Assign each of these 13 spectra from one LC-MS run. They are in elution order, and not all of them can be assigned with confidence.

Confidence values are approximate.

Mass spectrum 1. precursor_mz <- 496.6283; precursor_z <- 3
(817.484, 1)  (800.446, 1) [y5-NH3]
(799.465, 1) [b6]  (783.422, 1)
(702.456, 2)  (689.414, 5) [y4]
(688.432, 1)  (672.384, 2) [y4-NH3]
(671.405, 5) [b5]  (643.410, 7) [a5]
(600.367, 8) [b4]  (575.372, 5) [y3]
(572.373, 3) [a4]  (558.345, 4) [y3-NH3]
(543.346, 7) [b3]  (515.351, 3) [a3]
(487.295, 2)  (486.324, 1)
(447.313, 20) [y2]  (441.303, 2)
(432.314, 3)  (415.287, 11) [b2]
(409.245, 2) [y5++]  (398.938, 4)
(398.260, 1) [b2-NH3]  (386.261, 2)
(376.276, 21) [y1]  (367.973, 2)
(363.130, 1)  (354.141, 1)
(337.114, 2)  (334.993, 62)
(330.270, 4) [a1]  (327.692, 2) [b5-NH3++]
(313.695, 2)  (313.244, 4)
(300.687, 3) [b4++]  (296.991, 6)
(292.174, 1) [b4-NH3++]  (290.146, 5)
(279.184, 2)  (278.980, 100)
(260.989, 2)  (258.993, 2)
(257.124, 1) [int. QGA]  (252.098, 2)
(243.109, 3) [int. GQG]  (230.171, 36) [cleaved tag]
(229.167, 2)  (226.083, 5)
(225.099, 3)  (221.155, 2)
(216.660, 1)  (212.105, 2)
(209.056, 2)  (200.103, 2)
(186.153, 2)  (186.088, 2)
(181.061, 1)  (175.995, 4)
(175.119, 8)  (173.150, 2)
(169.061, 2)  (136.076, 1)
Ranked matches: {"K[TMT6plex]GQGAQNQAK[TMT6plex]": "75%", "[TMT6plex]-KGQGAQNQAK[TMT6plex]": "25%"}
Localization is not certain.
From protein: Ribosome-binding protein 1 (Rrbp1, Q99PL5); Position in protein: 200-209; Taxon: Mus musculus

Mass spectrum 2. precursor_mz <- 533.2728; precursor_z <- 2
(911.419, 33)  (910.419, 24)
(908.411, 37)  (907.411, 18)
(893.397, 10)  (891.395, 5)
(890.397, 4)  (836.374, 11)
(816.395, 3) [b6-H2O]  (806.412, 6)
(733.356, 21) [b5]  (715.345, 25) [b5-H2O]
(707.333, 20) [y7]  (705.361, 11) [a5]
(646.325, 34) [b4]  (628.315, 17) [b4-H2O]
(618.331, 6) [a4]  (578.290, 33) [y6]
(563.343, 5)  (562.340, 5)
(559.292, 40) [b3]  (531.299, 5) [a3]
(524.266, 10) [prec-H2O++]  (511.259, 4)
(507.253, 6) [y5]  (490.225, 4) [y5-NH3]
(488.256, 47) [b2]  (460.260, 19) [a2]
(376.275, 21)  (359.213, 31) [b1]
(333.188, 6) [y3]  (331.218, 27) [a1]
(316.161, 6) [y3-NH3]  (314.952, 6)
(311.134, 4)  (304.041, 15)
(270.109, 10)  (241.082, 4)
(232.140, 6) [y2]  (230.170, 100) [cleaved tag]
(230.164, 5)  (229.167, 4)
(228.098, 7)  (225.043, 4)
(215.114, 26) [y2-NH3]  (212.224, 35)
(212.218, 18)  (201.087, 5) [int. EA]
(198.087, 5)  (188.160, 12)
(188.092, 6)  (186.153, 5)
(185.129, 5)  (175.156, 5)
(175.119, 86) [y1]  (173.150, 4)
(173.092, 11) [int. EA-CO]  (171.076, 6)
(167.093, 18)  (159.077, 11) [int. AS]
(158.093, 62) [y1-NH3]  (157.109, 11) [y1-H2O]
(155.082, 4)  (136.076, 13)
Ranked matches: {"[TMT6plex]-EEASSTGR": "99%"}
Formula: C39[13C]4H73N12[15N]O18; Mass error: +0.9 ppm; Peptide ends: one end was not made by the enzyme

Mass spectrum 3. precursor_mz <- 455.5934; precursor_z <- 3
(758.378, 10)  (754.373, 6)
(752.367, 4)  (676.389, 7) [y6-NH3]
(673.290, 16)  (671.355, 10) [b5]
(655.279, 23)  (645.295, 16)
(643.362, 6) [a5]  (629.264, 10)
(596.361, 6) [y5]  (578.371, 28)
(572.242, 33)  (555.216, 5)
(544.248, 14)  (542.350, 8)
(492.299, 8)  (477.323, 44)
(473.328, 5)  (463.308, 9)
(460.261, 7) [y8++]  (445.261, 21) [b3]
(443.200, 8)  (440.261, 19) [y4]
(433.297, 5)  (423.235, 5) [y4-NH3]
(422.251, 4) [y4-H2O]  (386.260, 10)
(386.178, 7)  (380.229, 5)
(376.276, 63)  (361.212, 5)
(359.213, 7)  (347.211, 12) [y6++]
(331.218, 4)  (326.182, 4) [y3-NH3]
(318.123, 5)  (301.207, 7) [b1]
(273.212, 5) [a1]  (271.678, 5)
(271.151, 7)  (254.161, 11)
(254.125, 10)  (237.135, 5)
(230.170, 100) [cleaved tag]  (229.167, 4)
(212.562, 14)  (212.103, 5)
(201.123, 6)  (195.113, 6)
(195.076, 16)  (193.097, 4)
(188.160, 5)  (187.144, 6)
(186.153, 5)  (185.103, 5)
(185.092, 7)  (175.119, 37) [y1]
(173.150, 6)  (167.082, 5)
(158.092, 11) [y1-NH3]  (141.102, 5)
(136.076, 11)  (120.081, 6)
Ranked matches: {"[TMT6plex]-ASGPEPRPPAR at M+1": "99%"}
Formula: C56[13C]4H99N18[15N]O17; From protein: BSD domain-containing protein 1 (Bsdc1, Q80Y55); Position in protein: 340-350; Taxon: Mus musculus

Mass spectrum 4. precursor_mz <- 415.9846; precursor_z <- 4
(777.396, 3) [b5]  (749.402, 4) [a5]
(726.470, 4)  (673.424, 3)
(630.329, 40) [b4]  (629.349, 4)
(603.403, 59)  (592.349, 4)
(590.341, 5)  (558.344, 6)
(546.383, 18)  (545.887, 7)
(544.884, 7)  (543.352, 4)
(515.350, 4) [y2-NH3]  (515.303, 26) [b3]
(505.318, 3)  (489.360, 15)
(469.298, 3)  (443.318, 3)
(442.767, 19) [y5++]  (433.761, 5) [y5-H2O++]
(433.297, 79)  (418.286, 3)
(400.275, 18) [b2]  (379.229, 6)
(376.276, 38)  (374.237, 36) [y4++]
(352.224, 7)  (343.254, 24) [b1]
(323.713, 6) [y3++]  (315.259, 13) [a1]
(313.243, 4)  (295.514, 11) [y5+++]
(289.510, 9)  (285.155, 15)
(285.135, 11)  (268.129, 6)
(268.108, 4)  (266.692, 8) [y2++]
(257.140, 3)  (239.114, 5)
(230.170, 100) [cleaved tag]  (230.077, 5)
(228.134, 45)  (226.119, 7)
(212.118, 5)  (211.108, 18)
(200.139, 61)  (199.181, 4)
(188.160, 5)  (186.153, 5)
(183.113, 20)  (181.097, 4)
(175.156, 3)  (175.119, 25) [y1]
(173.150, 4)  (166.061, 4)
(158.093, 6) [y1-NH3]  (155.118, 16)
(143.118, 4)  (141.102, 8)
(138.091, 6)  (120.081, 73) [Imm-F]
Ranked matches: {"[TMT6plex]-LGN[Deamidated]DFHTNK[TMT6plex]R": "99%"}
Formula: C67[13C]8H119N19[15N]2O21; Mass error: -0.3 ppm; From protein: Small ribosomal subunit protein eS17 (Rps17, P63276); Position in protein: 24-33; Taxon: Mus musculus

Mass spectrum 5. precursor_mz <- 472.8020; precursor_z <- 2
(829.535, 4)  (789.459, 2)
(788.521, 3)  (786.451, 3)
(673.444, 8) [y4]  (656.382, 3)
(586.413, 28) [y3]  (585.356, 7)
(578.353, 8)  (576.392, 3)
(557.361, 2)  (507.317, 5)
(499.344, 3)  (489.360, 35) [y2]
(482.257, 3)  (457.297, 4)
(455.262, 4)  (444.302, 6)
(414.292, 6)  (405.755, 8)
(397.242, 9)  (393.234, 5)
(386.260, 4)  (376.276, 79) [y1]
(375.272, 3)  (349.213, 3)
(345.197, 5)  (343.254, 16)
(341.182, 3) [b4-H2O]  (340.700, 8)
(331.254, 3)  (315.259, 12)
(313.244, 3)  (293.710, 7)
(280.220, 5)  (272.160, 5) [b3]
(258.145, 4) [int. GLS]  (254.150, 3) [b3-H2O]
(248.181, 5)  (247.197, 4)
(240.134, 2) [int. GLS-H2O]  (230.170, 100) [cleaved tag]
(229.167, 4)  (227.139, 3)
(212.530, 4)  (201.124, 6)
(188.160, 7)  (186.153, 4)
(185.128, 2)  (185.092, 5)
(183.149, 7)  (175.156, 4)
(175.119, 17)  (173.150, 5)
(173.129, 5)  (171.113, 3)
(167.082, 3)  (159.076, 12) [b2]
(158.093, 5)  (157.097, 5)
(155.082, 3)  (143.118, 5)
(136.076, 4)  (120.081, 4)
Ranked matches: {"TGLSPIK[TMT6plex]": "95%"}
Formula: C40[13C]4H78N9[15N]O12; Mass error: -1.1 ppm

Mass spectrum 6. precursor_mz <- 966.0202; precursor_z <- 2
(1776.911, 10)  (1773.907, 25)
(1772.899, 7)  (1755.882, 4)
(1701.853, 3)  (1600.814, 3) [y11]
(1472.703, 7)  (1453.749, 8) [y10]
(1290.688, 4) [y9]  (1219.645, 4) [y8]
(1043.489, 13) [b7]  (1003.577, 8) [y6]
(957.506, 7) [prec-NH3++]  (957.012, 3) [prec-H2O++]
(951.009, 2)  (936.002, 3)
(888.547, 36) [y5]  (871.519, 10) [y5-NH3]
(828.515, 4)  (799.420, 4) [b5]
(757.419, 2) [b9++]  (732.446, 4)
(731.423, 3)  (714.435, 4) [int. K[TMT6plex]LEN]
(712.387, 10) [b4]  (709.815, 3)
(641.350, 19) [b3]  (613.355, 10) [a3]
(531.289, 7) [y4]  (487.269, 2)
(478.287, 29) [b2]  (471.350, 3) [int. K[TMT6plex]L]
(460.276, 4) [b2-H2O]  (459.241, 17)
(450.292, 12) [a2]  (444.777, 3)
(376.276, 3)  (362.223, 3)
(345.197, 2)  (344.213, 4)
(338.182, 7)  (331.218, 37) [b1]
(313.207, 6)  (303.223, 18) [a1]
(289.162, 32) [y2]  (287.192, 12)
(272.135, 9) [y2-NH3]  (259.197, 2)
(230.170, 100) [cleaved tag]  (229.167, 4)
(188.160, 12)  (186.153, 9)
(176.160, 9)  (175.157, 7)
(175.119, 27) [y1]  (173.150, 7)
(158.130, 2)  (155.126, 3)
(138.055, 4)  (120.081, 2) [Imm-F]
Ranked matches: {"[TMT6plex]-TFYASEDK[TMT6plex]LENR": "99%"}
Formula: C80[13C]8H137N19[15N]2O27; Mass error: +2.9 ppm; Peptide ends: one end was not made by the enzyme

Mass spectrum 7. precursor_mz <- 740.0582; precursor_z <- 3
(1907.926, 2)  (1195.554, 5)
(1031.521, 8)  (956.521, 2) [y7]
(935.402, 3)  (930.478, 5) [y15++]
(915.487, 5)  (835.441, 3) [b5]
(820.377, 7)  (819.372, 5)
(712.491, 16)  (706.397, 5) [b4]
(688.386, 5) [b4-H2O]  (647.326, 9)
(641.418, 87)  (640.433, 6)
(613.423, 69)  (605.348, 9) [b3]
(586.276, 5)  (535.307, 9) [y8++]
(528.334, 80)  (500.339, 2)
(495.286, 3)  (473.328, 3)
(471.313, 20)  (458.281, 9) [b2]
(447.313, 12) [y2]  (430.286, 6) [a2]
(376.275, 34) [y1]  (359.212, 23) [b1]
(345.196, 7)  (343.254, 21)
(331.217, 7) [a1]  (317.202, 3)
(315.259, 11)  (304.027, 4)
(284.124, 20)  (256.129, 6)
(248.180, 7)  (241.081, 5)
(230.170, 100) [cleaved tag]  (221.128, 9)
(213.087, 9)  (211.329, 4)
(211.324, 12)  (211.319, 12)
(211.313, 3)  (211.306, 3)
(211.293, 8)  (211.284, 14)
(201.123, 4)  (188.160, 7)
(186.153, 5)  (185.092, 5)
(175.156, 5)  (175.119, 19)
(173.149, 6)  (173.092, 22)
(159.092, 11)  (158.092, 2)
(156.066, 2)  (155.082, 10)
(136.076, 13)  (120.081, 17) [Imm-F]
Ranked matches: {"[TMT6plex]-EVFTEQADLSGITEAK[TMT6plex] with a sodium ion in place of a proton (+21.982 Da); the site is not settled": "90%"}
From protein: Serine (or cysteine) peptidase inhibitor, clade A, member 3K (Serpina3k, A0A0R4J0I1); Position in protein: 335-350; Taxon: Mus musculus

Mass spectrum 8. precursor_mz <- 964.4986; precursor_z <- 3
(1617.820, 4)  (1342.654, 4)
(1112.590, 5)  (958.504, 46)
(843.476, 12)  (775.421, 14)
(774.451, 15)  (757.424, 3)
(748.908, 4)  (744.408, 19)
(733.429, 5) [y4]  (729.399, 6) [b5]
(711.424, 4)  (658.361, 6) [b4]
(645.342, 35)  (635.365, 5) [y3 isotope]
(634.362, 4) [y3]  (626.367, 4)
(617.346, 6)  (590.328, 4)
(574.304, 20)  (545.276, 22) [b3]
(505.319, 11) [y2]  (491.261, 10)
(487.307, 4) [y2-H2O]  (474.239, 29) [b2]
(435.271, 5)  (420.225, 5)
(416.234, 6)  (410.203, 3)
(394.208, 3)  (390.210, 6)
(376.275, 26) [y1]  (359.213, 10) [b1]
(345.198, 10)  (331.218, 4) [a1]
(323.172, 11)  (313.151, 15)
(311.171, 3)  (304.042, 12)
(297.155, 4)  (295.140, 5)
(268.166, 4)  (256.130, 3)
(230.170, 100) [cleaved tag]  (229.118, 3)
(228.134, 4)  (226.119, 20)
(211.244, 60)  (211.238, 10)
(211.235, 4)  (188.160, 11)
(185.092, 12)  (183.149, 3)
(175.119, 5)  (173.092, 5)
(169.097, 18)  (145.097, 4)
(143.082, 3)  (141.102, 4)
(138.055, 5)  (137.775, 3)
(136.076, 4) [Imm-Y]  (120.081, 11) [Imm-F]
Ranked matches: {"[TMT6plex]-EDAIAFAEK[TMT6plex]N[Deamidated]GWSYDVEEK[TMT6plex] at M+2": "90%"}
Formula: C122[13C]12H200N25[15N]3O42; From protein: NADH dehydrogenase [ubiquinone] iron-sulfur protein 4, mitochondrial (Ndufs4, Q9CXZ1); Position in protein: 132-150; Taxon: Mus musculus

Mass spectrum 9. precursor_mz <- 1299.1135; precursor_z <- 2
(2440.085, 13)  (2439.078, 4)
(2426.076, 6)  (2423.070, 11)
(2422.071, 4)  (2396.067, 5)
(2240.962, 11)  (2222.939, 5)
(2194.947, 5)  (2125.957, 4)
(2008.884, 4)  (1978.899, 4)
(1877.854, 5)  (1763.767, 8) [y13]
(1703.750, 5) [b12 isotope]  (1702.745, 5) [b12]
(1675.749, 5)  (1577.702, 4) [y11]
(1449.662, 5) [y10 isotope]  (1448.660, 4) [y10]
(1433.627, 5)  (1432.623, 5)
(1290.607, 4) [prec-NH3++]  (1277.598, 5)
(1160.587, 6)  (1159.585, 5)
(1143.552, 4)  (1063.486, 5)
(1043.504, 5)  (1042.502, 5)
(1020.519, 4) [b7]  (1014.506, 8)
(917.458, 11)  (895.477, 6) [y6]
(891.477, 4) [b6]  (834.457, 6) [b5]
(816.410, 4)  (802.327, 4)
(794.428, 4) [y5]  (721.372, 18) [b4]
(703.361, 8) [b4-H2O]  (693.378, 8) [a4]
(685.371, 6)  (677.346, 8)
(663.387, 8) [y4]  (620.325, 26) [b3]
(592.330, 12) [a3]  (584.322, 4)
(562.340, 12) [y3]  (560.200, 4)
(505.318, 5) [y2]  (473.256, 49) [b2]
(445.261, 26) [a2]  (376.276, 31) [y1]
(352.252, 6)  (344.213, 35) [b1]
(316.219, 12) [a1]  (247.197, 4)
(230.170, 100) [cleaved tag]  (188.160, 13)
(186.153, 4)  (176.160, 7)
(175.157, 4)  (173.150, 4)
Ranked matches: {"[TMT6plex]-NEFTLGEEC[Carbamidomethyl]ELETMTGEK[TMT6plex] plus a sodium ion in place of a proton (+21.982 Da), site not determined": "90%"}
From protein: Fatty acid-binding protein, liver (Fabp1, P12710); Position in protein: 61-78; Taxon: Mus musculus

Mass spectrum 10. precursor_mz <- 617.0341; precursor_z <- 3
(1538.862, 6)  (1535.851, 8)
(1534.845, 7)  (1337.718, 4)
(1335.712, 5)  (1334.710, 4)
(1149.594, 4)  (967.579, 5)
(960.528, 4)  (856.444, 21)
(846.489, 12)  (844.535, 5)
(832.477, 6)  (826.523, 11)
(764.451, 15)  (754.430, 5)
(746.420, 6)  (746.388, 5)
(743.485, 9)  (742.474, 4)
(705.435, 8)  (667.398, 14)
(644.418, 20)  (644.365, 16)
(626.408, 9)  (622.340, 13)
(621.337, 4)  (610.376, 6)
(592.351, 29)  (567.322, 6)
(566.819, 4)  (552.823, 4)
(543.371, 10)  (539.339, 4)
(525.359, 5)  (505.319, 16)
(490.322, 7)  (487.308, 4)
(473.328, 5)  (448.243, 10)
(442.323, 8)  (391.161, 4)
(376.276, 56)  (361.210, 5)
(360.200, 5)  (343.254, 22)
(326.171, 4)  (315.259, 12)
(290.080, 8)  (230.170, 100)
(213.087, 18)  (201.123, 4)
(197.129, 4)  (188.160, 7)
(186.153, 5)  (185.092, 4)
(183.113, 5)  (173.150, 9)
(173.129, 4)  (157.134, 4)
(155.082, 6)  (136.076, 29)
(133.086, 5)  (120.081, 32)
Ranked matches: unknown

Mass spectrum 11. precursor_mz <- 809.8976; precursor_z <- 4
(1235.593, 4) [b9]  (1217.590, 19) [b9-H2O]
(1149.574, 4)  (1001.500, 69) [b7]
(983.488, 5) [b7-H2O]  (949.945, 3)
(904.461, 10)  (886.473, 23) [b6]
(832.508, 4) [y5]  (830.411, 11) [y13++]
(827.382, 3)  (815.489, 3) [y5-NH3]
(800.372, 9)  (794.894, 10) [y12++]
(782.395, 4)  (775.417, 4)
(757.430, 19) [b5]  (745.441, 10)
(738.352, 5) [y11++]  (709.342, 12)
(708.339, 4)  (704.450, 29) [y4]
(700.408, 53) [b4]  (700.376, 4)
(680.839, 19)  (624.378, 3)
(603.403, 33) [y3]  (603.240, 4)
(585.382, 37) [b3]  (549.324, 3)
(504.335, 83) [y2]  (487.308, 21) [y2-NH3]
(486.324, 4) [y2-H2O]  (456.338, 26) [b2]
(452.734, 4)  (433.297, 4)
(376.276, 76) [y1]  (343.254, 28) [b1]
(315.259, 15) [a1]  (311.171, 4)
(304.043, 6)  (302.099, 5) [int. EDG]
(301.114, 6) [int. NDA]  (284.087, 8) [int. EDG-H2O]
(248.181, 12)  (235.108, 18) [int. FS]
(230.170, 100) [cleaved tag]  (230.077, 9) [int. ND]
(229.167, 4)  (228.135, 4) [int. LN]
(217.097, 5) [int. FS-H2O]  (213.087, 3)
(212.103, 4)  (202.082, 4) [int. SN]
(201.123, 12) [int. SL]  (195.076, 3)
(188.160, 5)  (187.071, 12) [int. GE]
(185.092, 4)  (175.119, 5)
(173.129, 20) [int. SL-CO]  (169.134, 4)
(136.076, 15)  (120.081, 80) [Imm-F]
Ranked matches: {"[TMT6plex]-LLEDGEDFSLNDALDSSNSMQTVQK[TMT6plex] with a sodium ion in place of a proton (+21.982 Da) (unlocalised)": "90%"}
From protein: Keratin, type I cytoskeletal 18 (Krt18, P05784); Position in protein: 376-400; Taxon: Mus musculus

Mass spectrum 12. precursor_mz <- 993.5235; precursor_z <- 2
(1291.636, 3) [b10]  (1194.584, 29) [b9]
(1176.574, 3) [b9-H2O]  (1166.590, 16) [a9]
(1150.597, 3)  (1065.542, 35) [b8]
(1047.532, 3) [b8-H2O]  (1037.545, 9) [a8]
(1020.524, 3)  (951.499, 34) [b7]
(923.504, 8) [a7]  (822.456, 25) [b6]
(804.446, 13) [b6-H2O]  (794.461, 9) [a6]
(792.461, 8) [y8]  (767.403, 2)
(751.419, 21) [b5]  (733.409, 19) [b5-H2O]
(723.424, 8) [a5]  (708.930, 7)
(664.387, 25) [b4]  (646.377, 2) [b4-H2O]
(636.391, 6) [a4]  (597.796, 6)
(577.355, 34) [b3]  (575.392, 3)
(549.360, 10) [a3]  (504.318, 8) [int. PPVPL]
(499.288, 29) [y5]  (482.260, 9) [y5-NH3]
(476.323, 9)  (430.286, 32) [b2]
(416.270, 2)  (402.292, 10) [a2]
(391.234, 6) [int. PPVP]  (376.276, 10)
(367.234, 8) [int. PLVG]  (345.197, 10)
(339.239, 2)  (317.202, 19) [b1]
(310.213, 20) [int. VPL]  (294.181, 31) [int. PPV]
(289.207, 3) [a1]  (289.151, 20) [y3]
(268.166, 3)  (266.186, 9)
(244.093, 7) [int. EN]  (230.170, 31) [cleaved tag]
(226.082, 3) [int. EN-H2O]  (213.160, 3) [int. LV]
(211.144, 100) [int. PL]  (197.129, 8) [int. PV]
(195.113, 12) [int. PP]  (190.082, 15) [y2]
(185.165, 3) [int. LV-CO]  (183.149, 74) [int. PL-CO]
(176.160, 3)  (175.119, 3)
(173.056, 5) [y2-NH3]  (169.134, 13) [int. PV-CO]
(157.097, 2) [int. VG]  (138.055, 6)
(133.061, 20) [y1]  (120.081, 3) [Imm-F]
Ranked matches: {"[TMT6plex]-SLFSSAENEPPVPLVGN": "99%"}
Formula: C86[13C]4H141N20[15N]O29; Mass error: +0.8 ppm; From protein: Carbonic anhydrase 3 (Ca3, P16015); Position in protein: 227-243; Taxon: Mus musculus; Peptide ends: one end was not made by the enzyme

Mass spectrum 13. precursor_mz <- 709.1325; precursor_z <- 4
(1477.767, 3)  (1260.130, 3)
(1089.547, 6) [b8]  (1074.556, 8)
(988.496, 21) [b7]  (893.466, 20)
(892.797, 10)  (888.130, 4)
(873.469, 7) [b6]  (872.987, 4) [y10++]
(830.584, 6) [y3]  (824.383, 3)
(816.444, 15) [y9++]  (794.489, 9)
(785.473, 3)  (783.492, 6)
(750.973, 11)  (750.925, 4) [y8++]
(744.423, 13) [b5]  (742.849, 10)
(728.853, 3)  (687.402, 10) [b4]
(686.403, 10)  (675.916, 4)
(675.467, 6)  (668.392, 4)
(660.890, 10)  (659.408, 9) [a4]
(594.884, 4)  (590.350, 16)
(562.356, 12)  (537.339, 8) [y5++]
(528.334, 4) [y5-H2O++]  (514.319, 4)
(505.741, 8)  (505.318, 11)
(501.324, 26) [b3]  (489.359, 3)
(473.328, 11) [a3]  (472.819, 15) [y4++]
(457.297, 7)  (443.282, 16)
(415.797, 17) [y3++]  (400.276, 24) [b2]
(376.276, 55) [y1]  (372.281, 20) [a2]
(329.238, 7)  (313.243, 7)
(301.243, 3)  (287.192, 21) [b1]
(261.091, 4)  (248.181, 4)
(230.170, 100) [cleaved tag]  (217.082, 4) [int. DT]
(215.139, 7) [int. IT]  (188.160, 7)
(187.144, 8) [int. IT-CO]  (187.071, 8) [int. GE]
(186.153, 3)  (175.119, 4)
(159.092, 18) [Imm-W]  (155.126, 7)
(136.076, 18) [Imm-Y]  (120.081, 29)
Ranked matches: {"[TMT6plex]-GITWGEDTLMEYLENPK[TMT6plex]K[TMT6plex], carrying a sodium ion in place of a proton (+21.982 Da) at an undetermined site": "90%"}
From protein: Cytochrome c, somatic (Cycs, P62897); Position in protein: 57-74; Taxon: Mus musculus

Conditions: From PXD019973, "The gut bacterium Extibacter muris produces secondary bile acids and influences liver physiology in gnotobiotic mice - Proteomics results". This sample is of Mus musculus origin. Sample conditions: material: liver. Cleavage enzyme: trypsin. Instrument: Q Exactive HF.